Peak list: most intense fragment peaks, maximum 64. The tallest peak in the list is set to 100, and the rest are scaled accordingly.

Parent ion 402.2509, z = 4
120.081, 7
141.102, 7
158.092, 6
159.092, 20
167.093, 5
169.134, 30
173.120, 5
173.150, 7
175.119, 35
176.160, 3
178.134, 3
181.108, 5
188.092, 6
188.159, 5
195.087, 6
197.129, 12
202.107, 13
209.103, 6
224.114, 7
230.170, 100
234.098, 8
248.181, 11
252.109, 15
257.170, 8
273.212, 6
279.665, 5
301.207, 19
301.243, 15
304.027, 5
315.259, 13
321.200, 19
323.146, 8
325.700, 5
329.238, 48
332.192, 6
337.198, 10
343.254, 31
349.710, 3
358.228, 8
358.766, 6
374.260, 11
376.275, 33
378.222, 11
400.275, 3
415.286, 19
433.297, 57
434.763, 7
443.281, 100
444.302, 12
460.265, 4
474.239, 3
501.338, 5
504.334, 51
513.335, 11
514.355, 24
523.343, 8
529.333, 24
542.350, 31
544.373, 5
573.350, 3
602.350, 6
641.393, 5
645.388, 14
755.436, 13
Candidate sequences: {"[TMT6plex]-VNVPVIGGHAGK[TMT6plex]": "firm"}
PTMs: a TMT 6/10/11-plex tag on the N-terminus and a TMT 6/10/11-plex tag on K12; Calculated monoisotopic mass: 1604.9768 Da; Share of listed intensity explained: 63%; Bonds covered: 10 of 11; Protein's organism: Mus musculus; Precursor neutral mass: 1604.974 Da
Explained peaks: 376.28 is y1, 433.30 is y2, 504.33 is y3, 641.39 is y4, 321.20 is y4 2+, 349.71 is y5 2+, 755.44 is y6, 378.22 is y6 2+, 434.76 is y7 2+, 329.24 is b1, 443.28 is b2, 542.35 is b3, 301.24 is a1, 415.29 is a2, 514.36 is a3, 167.09 is int. GH-CO, 169.13 is int. VP-CO, 181.11 is int. HA-CO, 195.09 is int. GH, 197.13 is int. VP, 209.10 is int. HA, 252.11 is int. GGH, 323.15 is int. GGHA, 230.17 is tag ion

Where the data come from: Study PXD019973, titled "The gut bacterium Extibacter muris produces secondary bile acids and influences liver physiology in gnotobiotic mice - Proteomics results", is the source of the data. This one is from Mus musculus. Sample details: material: liver. Proteins were subjected to digestion with trypsin. The instrument was Q Exactive HF.